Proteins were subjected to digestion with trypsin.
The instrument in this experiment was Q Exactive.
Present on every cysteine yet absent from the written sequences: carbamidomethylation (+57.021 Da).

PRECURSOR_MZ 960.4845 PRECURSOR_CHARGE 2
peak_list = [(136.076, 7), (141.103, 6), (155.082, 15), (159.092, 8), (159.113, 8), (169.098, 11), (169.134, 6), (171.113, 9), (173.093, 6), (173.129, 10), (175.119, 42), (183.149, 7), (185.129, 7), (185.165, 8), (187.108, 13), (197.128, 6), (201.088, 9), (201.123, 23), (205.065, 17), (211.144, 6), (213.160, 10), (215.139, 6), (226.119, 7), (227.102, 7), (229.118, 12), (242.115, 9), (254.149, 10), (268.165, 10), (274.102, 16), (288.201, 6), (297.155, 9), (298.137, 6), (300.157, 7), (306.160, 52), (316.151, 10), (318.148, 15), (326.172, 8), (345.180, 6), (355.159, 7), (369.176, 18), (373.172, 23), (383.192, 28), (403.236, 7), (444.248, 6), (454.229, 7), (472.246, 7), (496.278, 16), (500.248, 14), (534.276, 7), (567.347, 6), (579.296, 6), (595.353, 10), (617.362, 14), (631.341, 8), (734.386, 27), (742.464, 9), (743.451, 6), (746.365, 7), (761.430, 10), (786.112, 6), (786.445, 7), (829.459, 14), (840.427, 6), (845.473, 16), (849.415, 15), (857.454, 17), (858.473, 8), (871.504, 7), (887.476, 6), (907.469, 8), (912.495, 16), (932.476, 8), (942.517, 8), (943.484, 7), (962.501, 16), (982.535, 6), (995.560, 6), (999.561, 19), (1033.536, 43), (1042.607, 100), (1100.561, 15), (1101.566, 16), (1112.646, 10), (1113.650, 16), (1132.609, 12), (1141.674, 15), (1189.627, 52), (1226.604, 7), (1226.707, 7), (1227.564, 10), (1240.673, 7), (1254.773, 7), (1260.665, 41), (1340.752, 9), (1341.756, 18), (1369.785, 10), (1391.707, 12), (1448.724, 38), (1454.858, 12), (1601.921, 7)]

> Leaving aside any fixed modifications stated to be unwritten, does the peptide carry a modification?
No.

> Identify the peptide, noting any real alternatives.
VTGDVGMAGVAIDSILDMR
Est. probability: 99%

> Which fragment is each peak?
| m/z | ion |
|---|---|
| 175.119 | y1+ |
| 306.160 | y2+ |
| 534.276 | y4+ |
| 734.386 | y6+ |
| 849.415 | y7+ |
| 962.501 | y8+ |
| 1033.536 | y9+ |
| 1132.609 | y10+ |
| 1189.627 | y11+ |
| 1260.665 | y12+ |
| 1391.707 | y13+ |
| 1448.724 | y14+ |
| 201.123 | b2+ |
| 373.172 | b4+ |
| 472.246 | b5+ |
| 355.159 | b4-H2O+ |
| 454.229 | b5-H2O+ |
| 173.129 | a2+ |
| 345.180 | a4+ |
| 444.248 | a5+ |
| 274.102 | int(TGD) |
| 300.157 | int(AID) |
| 316.151 | int(IDS) |